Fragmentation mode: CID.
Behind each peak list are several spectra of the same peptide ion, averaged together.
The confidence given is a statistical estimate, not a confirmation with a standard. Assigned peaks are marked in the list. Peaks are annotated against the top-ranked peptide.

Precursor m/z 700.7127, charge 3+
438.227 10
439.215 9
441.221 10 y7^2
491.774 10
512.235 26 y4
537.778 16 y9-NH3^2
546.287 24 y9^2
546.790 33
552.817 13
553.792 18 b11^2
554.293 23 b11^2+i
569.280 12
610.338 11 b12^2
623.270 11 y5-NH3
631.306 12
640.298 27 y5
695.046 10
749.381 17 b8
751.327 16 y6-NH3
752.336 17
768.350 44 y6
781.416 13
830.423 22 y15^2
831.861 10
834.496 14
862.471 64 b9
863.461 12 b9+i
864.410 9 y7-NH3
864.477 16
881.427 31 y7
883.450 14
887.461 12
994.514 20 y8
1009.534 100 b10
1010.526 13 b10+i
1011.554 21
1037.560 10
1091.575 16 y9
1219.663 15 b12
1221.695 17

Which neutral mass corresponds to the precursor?
Neutral mass: 2099.116 Da; formula: (m/z − 1.00728) × 3.

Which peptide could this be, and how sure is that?
DLVLGHGGLFPLLQQLNEH
Confidence: 99%

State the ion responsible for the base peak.
Ion: b10. m/z: 1009.534. Corresponds to the first 10 residues (DLVLGHGGLF), charge 1+.

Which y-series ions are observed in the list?
y4, y5, y6, y7, y8, y9 and y15.